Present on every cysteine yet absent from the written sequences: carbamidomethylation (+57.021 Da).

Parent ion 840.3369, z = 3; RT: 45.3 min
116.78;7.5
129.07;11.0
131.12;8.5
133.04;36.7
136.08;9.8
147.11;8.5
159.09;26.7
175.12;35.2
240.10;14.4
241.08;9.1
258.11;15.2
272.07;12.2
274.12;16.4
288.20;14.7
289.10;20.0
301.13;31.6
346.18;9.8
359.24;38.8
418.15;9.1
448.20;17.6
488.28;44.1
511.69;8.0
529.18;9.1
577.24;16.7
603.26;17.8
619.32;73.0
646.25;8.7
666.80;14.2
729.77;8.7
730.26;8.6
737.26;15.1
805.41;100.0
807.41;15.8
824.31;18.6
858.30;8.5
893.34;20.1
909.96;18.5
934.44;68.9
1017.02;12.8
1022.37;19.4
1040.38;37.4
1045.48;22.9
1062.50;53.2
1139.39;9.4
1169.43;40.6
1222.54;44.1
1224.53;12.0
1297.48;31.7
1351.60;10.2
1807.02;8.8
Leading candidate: YHFECSSEEQCQEWMEALR (confidence 0.99)
Precursor mass error: -3.9 ppm
Backbone bonds with an ion: 16 of 18
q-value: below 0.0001
Source protein: Pleckstrin homology domain-containing family J member 1 (PLEKHJ1, Q9NW61)
Protein positions: 86-104
Species: Homo sapiens
Measured neutral mass: 2517.989 Da
Residues whose order the peaks leave open: Y1-H2, S7-E8
Marked peaks: 805.41 = y(6) | 619.32 = y(5) | 934.44 = y(7) | 1062.50 = y(8) | 1222.54 = y(9) | 488.28 = y(4) | 1169.43 = b(9) | 359.24 = y(3) | 1040.38 = b(8) | 133.04 = imm C(cam) | 175.12 = y(1) | 1297.48 = b(10) | 301.13 = b(2) | 159.09 = imm W | 1045.48 = y(8)-NH3 | 893.34 = b(7)-H2O | 289.10 = int(QC) | 1022.37 = b(8)-H2O | 824.31 = b(6) | 603.26 = y(9)-NH3²⁺ | 448.20 = b(3) | 577.24 = b(4) | 258.11 = int(EQ) | 737.26 = b(5) | 288.20 = y(2) | 240.10 = int(EQ-H2O) | 666.80 = y(10)-H2O²⁺ | 136.08 = imm Y | 511.69 = b(8)-H2O²⁺

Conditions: This sample is of Homo sapiens origin. The sample: material: cell lysate affinity pull-down. Enzymatic digestion was performed using trypsin. Which instrument and fragmentation? Q Exactive Plus and HCD.